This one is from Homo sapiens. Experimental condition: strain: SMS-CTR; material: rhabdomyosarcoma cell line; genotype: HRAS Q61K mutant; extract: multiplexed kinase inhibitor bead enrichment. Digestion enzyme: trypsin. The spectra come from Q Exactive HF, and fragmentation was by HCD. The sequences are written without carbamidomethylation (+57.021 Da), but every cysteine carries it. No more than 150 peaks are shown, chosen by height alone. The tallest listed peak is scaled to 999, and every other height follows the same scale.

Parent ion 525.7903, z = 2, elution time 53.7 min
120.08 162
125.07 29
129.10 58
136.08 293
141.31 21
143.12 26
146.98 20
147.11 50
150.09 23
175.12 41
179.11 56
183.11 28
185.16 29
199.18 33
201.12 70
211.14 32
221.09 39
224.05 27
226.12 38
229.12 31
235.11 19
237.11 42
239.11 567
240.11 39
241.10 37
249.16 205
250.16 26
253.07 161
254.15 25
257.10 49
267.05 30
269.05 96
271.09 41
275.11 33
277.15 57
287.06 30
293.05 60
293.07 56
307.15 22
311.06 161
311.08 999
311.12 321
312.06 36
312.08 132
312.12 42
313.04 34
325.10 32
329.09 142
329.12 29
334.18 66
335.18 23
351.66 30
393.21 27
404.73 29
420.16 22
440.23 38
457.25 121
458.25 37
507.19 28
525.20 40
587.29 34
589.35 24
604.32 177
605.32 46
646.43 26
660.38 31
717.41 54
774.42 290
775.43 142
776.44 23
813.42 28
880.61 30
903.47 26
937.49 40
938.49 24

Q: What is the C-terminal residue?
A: Arginine, R.

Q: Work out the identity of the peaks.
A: y1 +R 175.12, y4 +PQG 457.25, y5 +F 604.32, y6 +I 717.41, y7 +G 774.42, y8 +Y 937.49, b2 +LY 277.15, b3 +G 334.18, y4-NH3 440.23, y5-NH3 587.29, a2 249.16, imm(F) 120.08, imm(Y) 136.08, a2 isotope 250.16, b3 isotope 335.18, y4 isotope 458.25, y5 isotope 605.32, y7 isotope 775.43, y7 2nd isotope 776.44, y8 isotope 938.49

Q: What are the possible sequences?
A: LYGIFPQGR
Probability correct: 0.99
Not ruled out: nothing close

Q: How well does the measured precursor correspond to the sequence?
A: Theory gives m/z 525.7902; the error is then +0.2 ppm.

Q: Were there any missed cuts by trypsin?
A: The peptide contains none.